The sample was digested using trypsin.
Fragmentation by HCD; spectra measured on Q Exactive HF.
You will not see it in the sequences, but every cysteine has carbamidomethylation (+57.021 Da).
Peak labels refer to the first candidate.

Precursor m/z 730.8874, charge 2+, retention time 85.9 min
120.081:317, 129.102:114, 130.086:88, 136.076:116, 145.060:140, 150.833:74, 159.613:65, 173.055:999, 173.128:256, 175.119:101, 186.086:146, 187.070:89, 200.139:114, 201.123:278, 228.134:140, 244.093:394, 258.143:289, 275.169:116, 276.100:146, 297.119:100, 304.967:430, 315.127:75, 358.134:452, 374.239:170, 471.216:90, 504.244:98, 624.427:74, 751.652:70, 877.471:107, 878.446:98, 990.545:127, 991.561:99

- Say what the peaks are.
  y2 = 275.169, y3 = 374.239, y7 = 877.471, y8 = 990.545, b1 = 173.055, b2 = 244.093, b3 = 358.134, b4 = 471.216, y1-H2O = 129.102, y1-NH3 = 130.086, y2-NH3 = 258.143, a1 = 145.060, internal-AN = 186.086, internal-NI-CO = 200.139, internal-NI = 228.134, internal-IENF = 504.244, immonium F = 120.081

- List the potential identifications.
  * (+43.01)-EANIIENFLVQK (0.90)